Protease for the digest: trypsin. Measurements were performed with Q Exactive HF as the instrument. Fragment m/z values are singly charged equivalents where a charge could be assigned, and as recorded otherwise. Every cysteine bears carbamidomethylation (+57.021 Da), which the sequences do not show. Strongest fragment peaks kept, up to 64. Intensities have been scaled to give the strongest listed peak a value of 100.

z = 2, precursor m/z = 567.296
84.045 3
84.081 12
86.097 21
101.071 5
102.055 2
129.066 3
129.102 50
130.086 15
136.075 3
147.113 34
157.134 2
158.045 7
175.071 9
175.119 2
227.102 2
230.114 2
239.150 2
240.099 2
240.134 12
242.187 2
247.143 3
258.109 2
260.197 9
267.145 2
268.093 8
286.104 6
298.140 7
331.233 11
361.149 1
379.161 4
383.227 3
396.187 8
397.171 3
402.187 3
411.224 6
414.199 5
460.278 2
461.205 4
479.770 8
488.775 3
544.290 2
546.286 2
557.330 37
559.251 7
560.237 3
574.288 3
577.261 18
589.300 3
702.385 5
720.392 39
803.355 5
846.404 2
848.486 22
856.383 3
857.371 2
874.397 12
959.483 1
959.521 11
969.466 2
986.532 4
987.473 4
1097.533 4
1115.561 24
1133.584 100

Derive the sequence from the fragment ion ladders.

A neutral mass of 1132.577 Da follows from the precursor at m/z 567.296 with charge 2+.

The y ladder begins at 19.018 (water plus a proton) and is read from the C-terminus:
y1 147.113: +128.095 = K
y2 260.197: +113.084 = L/I
y3 331.233: +71.036 = A
y4 460.278: +129.045 = E
y5 557.330: +97.052 = P
y6 720.392: +163.062 = Y
y7 848.486: +128.094 = K
Mass difference, last y ion to MH+: 285.10 = unidentified residues

Here is the b series, read from the N-terminus and starting from a proton (1.007):
b1 158.045: +157.038 = E with the terminal +27.99
b2 286.104: +128.059 = Q
b3 414.199: +128.095 = K
b4 577.261: +163.062 = Y
b6 803.355: +226.094 = a mass that would fit E + P
b7 874.397: +71.042 = A
b8 987.473: +113.076 = L/I
Going from the last b ion to the whole peptide (MH+ minus water): 128.10 = K

The matched sequence, [+27.9949]-EQKYPEAIK, has a theoretical mass of 1132.576 Da. The ladders do not distinguish L from I.

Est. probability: 0.90
Fragment ions: 1133.584 (precursor), 129.102 (y1-H2O), 720.392 (y6), 557.330 (y5), 147.113 (y1), 848.486 (y7), 86.097 (immonium L/I), 577.261 (b4), 130.086 (y1-NH3), 84.081 (immonium K-NH3), 874.397 (b7), 959.521 (y8-NH3), 331.233 (y3), 260.197 (y2), 396.187 (b3-H2O), 479.770 (y8-H2O^2), 268.093 (b2-H2O), 559.251 (b4-H2O), 298.140 (PEA internal), 158.045 (b1), 286.104 (b2), 411.224 (PEAI internal), 803.355 (b6), 101.071 (immonium Q), 414.199 (b3), 702.385 (y6-H2O), 461.205 (YPEA internal), 987.473 (b8), 856.383 (b7-H2O), 397.171 (b3-NH3), 560.237 (b4-NH3), 84.045 (immonium E-H2O), 488.775 (y8^2), 136.075 (immonium Y), 857.371 (b7-NH3), 460.278 (y4), 258.109 (a2), 846.404 (a7), 242.187 (y2-H2O), 102.055 (immonium E), 227.102 (PE internal), 969.466 (b8-H2O), 959.483 (a8)